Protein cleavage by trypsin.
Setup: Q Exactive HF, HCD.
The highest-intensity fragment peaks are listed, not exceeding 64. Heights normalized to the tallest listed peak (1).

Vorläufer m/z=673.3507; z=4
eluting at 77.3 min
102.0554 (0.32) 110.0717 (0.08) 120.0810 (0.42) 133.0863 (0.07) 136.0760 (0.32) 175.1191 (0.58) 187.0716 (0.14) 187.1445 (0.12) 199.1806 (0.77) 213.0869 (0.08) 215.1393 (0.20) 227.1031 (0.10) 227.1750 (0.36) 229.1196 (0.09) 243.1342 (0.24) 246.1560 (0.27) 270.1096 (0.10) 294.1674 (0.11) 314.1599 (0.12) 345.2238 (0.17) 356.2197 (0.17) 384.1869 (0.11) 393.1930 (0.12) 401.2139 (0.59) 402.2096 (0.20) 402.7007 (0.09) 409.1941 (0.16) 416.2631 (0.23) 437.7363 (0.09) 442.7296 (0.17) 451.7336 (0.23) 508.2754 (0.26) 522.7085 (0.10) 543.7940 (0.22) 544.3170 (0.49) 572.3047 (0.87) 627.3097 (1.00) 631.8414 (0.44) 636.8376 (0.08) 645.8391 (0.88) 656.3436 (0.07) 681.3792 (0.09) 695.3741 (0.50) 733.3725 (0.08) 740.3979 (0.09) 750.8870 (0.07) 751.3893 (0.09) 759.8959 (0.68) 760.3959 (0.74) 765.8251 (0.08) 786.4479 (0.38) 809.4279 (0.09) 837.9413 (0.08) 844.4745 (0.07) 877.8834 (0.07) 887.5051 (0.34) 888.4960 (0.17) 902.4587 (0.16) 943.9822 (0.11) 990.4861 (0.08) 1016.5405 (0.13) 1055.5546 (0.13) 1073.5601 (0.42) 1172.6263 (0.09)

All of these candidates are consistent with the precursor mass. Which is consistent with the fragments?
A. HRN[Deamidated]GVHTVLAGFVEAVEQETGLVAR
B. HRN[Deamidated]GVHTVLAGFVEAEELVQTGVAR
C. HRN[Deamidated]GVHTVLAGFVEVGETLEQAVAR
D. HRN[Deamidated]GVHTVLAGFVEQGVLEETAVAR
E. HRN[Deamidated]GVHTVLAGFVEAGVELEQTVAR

Final answer: C, HRN[Deamidated]GVHTVLAGFVEVGETLEQAVAR. Matched b and y fragment ions: 14 for A, 14 for B, 21 for C, 16 for D and 14 for E.

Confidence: good, 85%
Marked peaks: 102.0554: E immonium, 110.0717: H immonium, 120.0810: F immonium, 175.1191: y1, 187.0716: int GE, 187.1445: int TL-CO, 215.1393: int TL, 229.1196: int VE, 243.1342: int LE, 246.1560: y2, 294.1674: b2, 345.2238: y3, 393.1930: b7-H2O++, 409.1941: b3, 416.2631: y4, 442.7296: b8-H2O++, 451.7336: b8++, 508.2754: b9++, 543.7940: b10++, 544.3170: y5, 572.3047: b11++, 636.8376: b12-H2O++, 645.8391: b12++, 695.3741: b13++, 750.8870: b14-H2O++, 751.3893: b14-H2O++ iso1, 759.8959: b14++, 760.3959: b14++ iso1, 786.4479: y7, 809.4279: b15++, 837.9413: b16++, 902.4587: b8, 943.9822: b18-H2O++, 1016.5405: y9, 1055.5546: y10-H2O, 1073.5601: y10, 1172.6263: y11